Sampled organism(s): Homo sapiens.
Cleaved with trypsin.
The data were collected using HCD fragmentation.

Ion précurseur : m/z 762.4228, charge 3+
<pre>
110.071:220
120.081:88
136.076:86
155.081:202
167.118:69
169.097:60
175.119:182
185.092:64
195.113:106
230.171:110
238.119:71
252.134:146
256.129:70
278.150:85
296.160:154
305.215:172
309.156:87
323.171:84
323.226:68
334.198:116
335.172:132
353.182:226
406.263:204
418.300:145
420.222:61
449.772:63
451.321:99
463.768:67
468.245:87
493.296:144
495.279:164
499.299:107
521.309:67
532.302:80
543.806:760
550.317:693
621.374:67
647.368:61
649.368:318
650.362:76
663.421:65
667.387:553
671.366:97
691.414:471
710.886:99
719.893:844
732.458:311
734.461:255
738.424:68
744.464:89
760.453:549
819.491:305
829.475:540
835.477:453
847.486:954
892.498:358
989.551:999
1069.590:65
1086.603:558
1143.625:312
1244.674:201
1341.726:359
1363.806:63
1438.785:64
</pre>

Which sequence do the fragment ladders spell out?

The uncharged mass of the precursor at m/z 762.4228 (3+) is 2284.247 Da.

y ions read from the C-terminal end; the starting point is water plus a proton (19.018):
y1 175.119: +156.101 = R
y? 499.299: +324.180 = an unresolved gap
y? 667.387: +168.088 = a gap that could be A + P
y? 738.424: +71.037 = A
y? 835.477: +97.053 = P
y? 892.498: +57.021 = G
y? 989.551: +97.053 = P
y? 1086.603: +97.052 = P
y? 1143.625: +57.022 = G
y? 1244.674: +101.049 = T
y? 1341.726: +97.052 = P
y? 1438.785: +97.059 = P
From the last y ion up to MH+: 846.47 = an unresolved gap

b series, reading in from the N-terminus, initial value a proton (1.007):
b1 406.263: +405.256 = T with the terminal +304.21
b2 493.296: +87.033 = S
b3 550.317: +57.021 = G
b4 647.368: +97.051 = P
b5 760.453: +113.085 = L/I
b6 847.486: +87.033 = S

What the steps support is [TMTpro]-TSGPLSPPTGPPGPA[168.088 Da][324.180 Da]R; they leave the rest open. Each L may be isoleucine.

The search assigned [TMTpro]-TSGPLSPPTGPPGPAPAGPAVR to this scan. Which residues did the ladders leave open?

Gap 168.088 -> PA (168.090)
Gap 324.180 -> GPAV (324.180)
Its calculated mass is 2284.250 Da, and the precursor gives 2284.247.

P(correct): 99%
Fragment annotation:
y11+: 989.551
b6+: 847.486
y16++: 719.893
y12++: 543.806
b3+: 550.317
y12+: 1086.603
y7+: 667.387
b5+: 760.453
b6-H2O+: 829.475
y9+: 835.477
y15+: 1341.726
y10+: 892.498
y13+: 1143.625
a5+: 732.458
a6+: 819.491
int(PPTG): 353.182
b1+: 406.263
int(GP): 155.081
y14+: 1244.674
y1+: 175.119
cleaved tag: 305.215
y11++: 495.279
int(PPT): 296.160
int(GPP): 252.134
b2+: 493.296
y7++: 334.198
y5+: 499.299
int(PP): 195.113
y16-H2O++: 710.886
y15++: 671.366
int(GPPG): 309.156
int(PPT-H2O): 278.150
int(PGPA): 323.171
b3-H2O+: 532.302
y7-NH3+: 650.362
int(PTG-H2O): 238.119
int(PTG): 256.129
int(PP-CO): 167.118
y8+: 738.424
y16+: 1438.785
int(SP): 185.092
b4+: 647.368
int(PPGPA): 420.222
int(PA): 169.097